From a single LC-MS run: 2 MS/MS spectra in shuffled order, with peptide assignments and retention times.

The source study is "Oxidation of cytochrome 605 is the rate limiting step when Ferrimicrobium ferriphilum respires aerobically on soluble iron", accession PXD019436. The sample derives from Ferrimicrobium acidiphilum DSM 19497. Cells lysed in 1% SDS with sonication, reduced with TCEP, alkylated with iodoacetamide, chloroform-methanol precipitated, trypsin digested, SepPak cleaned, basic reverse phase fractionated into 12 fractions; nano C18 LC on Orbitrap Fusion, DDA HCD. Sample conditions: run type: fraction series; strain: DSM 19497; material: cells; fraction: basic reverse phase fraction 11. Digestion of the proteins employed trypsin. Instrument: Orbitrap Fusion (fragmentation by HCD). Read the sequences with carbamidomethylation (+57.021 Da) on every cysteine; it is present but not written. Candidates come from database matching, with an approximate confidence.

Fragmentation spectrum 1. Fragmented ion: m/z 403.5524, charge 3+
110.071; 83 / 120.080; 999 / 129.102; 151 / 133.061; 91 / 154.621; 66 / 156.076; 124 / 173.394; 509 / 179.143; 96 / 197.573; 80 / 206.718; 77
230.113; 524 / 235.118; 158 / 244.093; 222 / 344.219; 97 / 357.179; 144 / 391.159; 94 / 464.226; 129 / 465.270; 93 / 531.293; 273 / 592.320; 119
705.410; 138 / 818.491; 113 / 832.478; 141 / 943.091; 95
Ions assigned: 120.080 is immonium F, 230.113 is y2, 531.293 is y9 2+, 244.093 is int DQ, 235.118 is int PH, 357.179 is int DQL, 705.410 is y6, 464.226 is y4, 592.320 is y5, 818.491 is y7, 391.159 is b3, 465.270 is y8-NH3 2+, 133.061 is y1, 110.071 is immonium H
Putative peptide: FDQLLKPHPN (0.99)
tR = 22.7 min

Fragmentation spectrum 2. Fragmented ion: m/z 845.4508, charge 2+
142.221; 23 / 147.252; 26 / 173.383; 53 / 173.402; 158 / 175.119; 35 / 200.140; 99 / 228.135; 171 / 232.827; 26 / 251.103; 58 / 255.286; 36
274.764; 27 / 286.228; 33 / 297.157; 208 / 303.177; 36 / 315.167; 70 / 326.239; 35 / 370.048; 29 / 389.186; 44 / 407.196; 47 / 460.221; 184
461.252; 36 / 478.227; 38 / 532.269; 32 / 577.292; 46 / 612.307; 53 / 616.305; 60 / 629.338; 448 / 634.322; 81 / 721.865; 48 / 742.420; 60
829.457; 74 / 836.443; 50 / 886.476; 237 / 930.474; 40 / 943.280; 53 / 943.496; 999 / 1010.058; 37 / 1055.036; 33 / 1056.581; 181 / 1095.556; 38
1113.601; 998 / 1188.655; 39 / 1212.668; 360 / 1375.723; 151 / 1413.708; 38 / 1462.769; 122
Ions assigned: 943.496 is y10, 1113.601 is y12, 629.338 is y6, 1212.668 is y13, 886.476 is y9, 297.157 is b3-H2O, 460.221 is b4-H2O, 1056.581 is y11, 228.135 is b2, 1375.723 is y14, 1462.769 is y15, 200.140 is a2, 634.322 is b6, 829.457 is y8, 315.167 is b3, 616.305 is b6-H2O, 742.420 is y7, 251.103 is int SY, 612.307 is y6-NH3, 836.443 is precursor-H2O 2+, 407.196 is int SYVG, 577.292 is b5, 930.474 is b10-H2O, 478.227 is b4, 303.177 is y2, 461.252 is y4, 175.119 is y1
Putative peptide: NLSYVGIGGSIPASAQR (0.99)
tR = 31.2 min